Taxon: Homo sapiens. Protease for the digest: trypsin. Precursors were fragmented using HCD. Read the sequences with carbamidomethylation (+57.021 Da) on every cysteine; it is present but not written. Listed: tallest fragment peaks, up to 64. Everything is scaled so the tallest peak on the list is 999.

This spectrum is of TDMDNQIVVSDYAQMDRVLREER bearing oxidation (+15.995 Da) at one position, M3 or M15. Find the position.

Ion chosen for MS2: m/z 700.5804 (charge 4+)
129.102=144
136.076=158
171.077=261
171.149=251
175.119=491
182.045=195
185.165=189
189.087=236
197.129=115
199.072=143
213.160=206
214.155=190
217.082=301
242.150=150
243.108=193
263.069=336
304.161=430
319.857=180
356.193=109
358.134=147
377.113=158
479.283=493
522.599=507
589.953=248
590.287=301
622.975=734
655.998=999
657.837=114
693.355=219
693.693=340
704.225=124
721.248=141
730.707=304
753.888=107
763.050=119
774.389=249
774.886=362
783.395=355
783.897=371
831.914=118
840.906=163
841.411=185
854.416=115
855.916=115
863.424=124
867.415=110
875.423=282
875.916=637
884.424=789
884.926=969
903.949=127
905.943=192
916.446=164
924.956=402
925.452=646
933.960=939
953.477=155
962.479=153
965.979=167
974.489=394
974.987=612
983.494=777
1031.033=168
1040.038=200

Compatible with y16 3+ at 655.998, y14 2+ at 884.424 and y15 2+ at 933.960: M3. Not compatible: M15. The site of modification is M3; the peptide is TDM[+15.9949]DNQIVVSDYAQMDRVLREER.

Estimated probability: 99%
Ion assignments: imm Y (136.076), y1 (175.119), internal IV-CO (185.165), a2 (189.087), b2-H2O (199.072), internal IV (213.160), internal QI-CO (214.155), b2 (217.082), internal QI (242.150), internal NQ (243.108), internal DM[+15.9949] (263.069), y2 (304.161), y7 3+ (319.857), internal NQI (356.193), internal DNQ (358.134), internal M[+15.9949]DN (377.113), y7 2+ (479.283), y12 3+ (522.599), y14 3+ (589.953), y14 3+ M+1 (590.287), y15 3+ (622.975), y16 3+ (655.998), y10-NH3 2+ (657.837), y11-NH3 2+ (693.355), y17 3+ (693.693), b6-NH3 (704.225), b6 (721.248), y19 3+ (774.389), y12-NH3 2+ (774.886), y12 2+ (783.395), y12 2+ M+1 (783.897), y13 2+ (840.906), y13 2+ M+1 (841.411), y14-H2O 2+ (875.423), y14-NH3 2+ (875.916), y14 2+ (884.424), y14 2+ M+1 (884.926), y15-H2O 2+ (924.956), y15-NH3 2+ (925.452), y15 2+ (933.960), y16-H2O 2+ (974.489), y16-NH3 2+ (974.987), y16 2+ (983.494), y17-H2O 2+ (1031.033), y17 2+ (1040.038)